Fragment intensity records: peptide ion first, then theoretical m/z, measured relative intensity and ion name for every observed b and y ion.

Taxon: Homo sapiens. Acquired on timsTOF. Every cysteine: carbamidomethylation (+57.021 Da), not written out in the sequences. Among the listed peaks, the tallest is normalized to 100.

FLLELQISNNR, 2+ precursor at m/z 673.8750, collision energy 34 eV
(731.379,100) <y6>; (844.464,70) <y7>; (261.160,65) <b2>
(973.506,52) <y8>; (490.237,43) <y4>; (289.162,41) <y2>
(403.205,35) <y3>; (503.286,35) <b4>; (603.321,28) <y5>
(1086.590,23) <y9>; (374.244,22) <b3>; (1199.674,22) <y10>
(744.429,21) <b6>; (857.513,19) <b7>; (616.370,15) <b5>
(944.545,14) <b8>

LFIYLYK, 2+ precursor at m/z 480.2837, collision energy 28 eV
(699.408,100) <y5>; (846.476,49) <y6>; (423.260,35) <y3>
(586.324,30) <y4>; (261.160,27) <b2>; (310.176,25) <y2>
(537.307,10) <b4>

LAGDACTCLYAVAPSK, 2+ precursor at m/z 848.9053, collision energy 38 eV
(402.235,100) <y4>; (689.292,56) <b7>; (501.303,54) <y5>
(357.177,50) <b4>; (848.488,48) <y8>; (428.214,42) <b5>
(331.198,41) <y3>; (962.407,37) <b9>; (849.323,36) <b8>
(234.145,33) <y2>; (1008.518,31) <y9>; (572.340,27) <y6>
(1295.576,27) <b12>; (1366.613,25) <b13>; (735.404,25) <y7>
(588.245,24) <b6>; (1196.507,23) <b11>; (1269.597,22) <y11>
(1125.470,19) <b10>; (1583.719,17) <y15>; (1340.634,15) <y12>
(1109.566,14) <y10>

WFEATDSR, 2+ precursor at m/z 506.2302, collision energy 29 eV
(678.305,100) <y6>; (262.151,52) <y2>; (478.226,37) <y4>
(549.263,35) <y5>; (825.374,31) <y7>; (377.178,24) <y3>
(463.198,14) <b3>

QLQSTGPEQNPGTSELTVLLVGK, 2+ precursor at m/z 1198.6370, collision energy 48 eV
(615.310,100) <b6>; (370.208,92) <b3>; (1216.715,89) <y12>
(529.371,85) <y5>; (303.203,79) <y3>; (729.487,74) <y7>
(1313.767,74) <y13>; (558.288,71) <b5>; (1058.646,69) <y10>
(1427.810,69) <y14>; (416.287,54) <y4>; (841.405,46) <b8>
(1083.506,37) <b10>

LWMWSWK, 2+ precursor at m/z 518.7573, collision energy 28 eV
(737.344,100) <y5>; (420.224,82) <y3>; (431.211,79) <b3>
(923.423,70) <y6>; (606.303,62) <y4>

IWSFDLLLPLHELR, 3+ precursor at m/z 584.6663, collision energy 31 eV
(764.441,100) <y6>; (382.724,57) <y6(2+)>; (439.266,55) <y7(2+)>
(334.198,54) <y5(2+)>; (667.389,33) <y5>; (990.609,30) <y8>
(288.203,30) <y2>; (534.271,30) <b4>; (726.914,29) <y12(2+)>
(300.171,29) <b2>; (877.525,28) <y7>; (683.398,27) <y11(2+)>
(668.377,24) <b11(2+)>; (875.466,24) <b7>; (495.808,21) <y8(2+)>
(988.550,21) <b8>; (554.305,19) <y4>; (1365.789,18) <y11>
(1085.603,17) <b9>; (649.298,15) <b5>; (762.382,13) <b6>
(1218.720,12) <y10>

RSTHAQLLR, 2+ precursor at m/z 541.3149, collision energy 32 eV
(401.287,100) <y3>; (681.343,62) <b6>; (529.346,49) <y4>
(600.383,41) <y5>; (907.511,36) <b8>; (737.442,31) <y6>
(288.203,30) <y2>; (794.427,27) <b7>; (925.521,21) <y8>

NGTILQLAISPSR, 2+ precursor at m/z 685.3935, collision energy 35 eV
(871.500,100) <y8>; (446.236,86) <y4>; (630.357,82) <y6>
(359.204,78) <y3>; (984.584,69) <y9>; (559.320,58) <y5>
(743.441,49) <y7>; (627.346,48) <b6>; (499.287,46) <b5>
(273.119,42) <b3>; (1097.668,37) <y10>; (924.551,36) <b9>
(386.203,29) <b4>; (1011.583,27) <b10>; (740.430,26) <b7>
(811.467,24) <b8>

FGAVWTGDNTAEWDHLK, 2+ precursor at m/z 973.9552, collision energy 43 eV
(561.282,100) <b5>; (1113.532,68) <y9>; (948.421,64) <b9>
(375.203,63) <b4>; (834.378,61) <b8>; (276.134,61) <b3>
(1572.708,58) <y13>; (662.330,55) <b6>; (512.283,54) <y4>
(1285.581,38) <y11>; (698.362,37) <y5>; (397.256,35) <y3>
(1049.469,35) <b10>; (898.442,33) <y7>; (1386.628,29) <y12>
(827.405,29) <y6>; (999.489,29) <y8>; (1435.628,28) <b13>
(1228.559,18) <y10>

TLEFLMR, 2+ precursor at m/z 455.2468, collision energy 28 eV
(695.354,100) <y5>; (215.139,24) <b2>; (419.243,24) <y3>
(566.312,23) <y4>; (808.439,20) <y6>; (344.182,20) <b3>
(306.159,12) <y2>

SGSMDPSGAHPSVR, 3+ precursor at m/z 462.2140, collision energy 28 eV
(454.241,100) <y9(2+)>; (458.272,92) <y4>; (810.422,36) <y8>
(595.331,32) <y5>; (405.714,30) <y8(2+)>; (511.754,29) <y10(2+)>
(362.198,25) <y7(2+)>; (723.390,24) <y7>; (907.474,17) <y9>
(620.791,13) <y12(2+)>; (666.368,12) <y6>; (232.093,9) <b3>
(649.301,8) <y13(2+)>; (333.688,7) <y6(2+)>; (298.169,7) <y5(2+)>
(274.187,6) <y2>; (575.213,5) <b6>; (363.133,5) <b4>
(719.266,5) <b8>; (478.160,4) <b5>; (790.304,4) <b9>
(577.275,3) <y11(2+)>; (361.219,3) <y3>; (1022.501,3) <y10>
(662.245,2) <b7>